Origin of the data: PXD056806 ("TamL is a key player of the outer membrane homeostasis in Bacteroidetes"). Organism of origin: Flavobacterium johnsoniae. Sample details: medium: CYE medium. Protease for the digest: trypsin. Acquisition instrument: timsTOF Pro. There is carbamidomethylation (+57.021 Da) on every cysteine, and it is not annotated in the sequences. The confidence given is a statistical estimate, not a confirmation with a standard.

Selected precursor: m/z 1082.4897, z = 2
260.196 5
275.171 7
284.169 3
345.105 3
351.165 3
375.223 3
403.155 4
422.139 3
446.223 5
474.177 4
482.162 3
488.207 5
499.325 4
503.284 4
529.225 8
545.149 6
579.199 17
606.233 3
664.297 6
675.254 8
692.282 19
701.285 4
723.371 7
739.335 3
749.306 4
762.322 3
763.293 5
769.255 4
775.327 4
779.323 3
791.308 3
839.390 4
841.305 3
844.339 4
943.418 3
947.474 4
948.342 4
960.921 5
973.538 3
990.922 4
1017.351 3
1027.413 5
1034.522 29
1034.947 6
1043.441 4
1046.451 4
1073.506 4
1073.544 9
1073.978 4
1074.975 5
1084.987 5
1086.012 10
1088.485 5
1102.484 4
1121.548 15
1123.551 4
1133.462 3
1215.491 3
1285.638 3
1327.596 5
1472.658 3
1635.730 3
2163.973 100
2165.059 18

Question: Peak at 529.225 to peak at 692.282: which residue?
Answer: A difference of 163.057 is observed; it matches tyrosine (Y), residue mass 163.063.

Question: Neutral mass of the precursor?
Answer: 2162.965 Da = 2 × (m/z − 1.00728).

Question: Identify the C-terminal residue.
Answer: The residue is lysine (K).

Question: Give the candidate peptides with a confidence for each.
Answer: AIDDNYSTYSPVDGYQDLK, probability 99%

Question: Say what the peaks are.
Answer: 260.196 = y2; 345.105 = internal-DDN; 375.223 = y3; 503.284 = y4; 529.225 = b5; 664.297 = a6; 675.254 = b6-NH3; 692.282 = b6; 723.371 = y6; 779.323 = b7; 1034.522 = y9; 1043.441 = b9; 1073.978 = prec-NH3++; 1121.548 = y10; 1635.730 = y14; 2163.973 = prec

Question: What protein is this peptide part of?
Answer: Aminotransferase (SAMN05444388_101160, A0A1M5FXS2), residues 57 to 75.